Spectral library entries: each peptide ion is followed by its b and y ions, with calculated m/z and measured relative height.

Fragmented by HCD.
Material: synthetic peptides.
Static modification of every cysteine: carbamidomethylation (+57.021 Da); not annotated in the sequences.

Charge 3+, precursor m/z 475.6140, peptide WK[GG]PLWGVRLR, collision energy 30
175.119,2% [y1]
393.740,2% [y6++]
429.224,3% [b2]
450.282,2% [y7++]
498.809,100% [y8++]
619.878,11% [y9++]
639.361,2% [b4]
786.473,1% [y6]

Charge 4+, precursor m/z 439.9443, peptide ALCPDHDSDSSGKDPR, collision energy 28
175.119,4% [y1]
185.128,10% [b2]
272.172,100% [y2]
286.661,1% [y5++]
330.177,1% [y6++]
345.159,2% [b3]
373.693,7% [y7++]
387.199,2% [y3]
400.846,2% [y11+++]
439.188,2% [y12+++]
471.539,15% [y13+++]
474.723,2% [y9++]
524.883,33% [y14+++]
532.236,2% [y10++]
562.578,1% [y15+++]
572.315,3% [y5]
600.766,5% [y11++]
658.279,3% [y12++]
659.347,1% [y6]
706.805,8% [y13++]
746.379,1% [y7]

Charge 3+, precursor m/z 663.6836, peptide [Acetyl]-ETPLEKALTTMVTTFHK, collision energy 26
147.113,12% [y1]
273.108,31% [b2]
284.172,9% [y2]
366.706,16% [y6++]
431.240,6% [y3]
432.226,14% [y7++]
462.755,5% [b8++]
482.750,21% [y8++]
483.245,13% [b4]
513.279,8% [b9++]
532.288,16% [y4]
533.273,18% [y9++]
633.336,70% [y5]
678.858,5% [b12++]
689.382,6% [y12++]
729.381,5% [b13++]
732.404,57% [y6]
753.903,10% [y13++]
810.445,12% [y14++]
811.420,18% [b7]
858.971,100% [y15++]
863.444,26% [y7]
909.495,14% [y16++]
921.969,6% [b16++]
924.504,9% [b8]
964.492,21% [y8]
1025.551,5% [b9]
1065.540,10% [y9]
1257.640,6% [b11]

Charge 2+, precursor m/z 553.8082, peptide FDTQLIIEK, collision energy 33
147.113,70% [y1]
263.103,79% [b2]
276.155,53% [y2]
364.150,11% [b3]
389.239,100% [y3]
492.209,5% [b4]
502.324,52% [y4]
605.293,9% [b5]
615.408,78% [y5]
743.466,29% [y6]
844.514,89% [y7]
959.541,68% [y8]

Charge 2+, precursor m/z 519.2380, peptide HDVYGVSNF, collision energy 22
166.086,69% [y1]
253.093,3% [b2]
280.129,21% [y2]
336.161,13% [b6++]
352.162,5% [b3]
367.161,21% [y3]
379.677,7% [b7++]
515.225,9% [b4]
572.246,38% [b5]
671.315,100% [b6]
758.347,29% [b7]
872.390,31% [b8]

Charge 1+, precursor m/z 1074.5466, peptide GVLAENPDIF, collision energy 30
157.097,8% [b2]
270.181,60% [b3]
279.170,28% [y2]
341.218,36% [b4]
470.261,26% [b5]
491.250,100% [y4]
584.304,15% [b6]
605.293,21% [y5]
796.384,18% [b8]
909.468,18% [b9]

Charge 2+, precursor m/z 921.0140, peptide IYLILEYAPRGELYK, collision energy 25
147.113,21% [y1]
277.155,45% [b2]
310.176,9% [y2]
390.239,90% [b3]
423.260,5% [y3]
503.323,47% [b4]
616.407,15% [b5]
669.856,18% [y11++]
726.398,34% [y12++]
745.449,15% [b6]
782.940,64% [y13++]
862.478,71% [y7]
864.472,27% [y14++]
933.515,41% [y8]
979.550,6% [b8]
1096.579,69% [y9]
1225.621,80% [y10]
1338.705,100% [y11]
1418.768,8% [b12]
1451.789,30% [y12]
1531.852,16% [b13]
1564.873,16% [y13]
1694.915,7% [b14]

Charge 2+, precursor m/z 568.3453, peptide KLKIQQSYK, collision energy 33
147.113,28% [y1]
242.186,22% [b2]
310.176,17% [y2]
370.281,6% [b3]
397.208,14% [y3]
413.761,2% [b7++]
447.756,30% [y7++]
483.365,5% [b4]
504.298,11% [y8++]
525.267,16% [y4]
653.325,30% [y5]
739.482,5% [b6]
766.409,72% [y6]
826.515,9% [b7]
894.504,100% [y7]
989.578,9% [b8]
1007.588,61% [y8]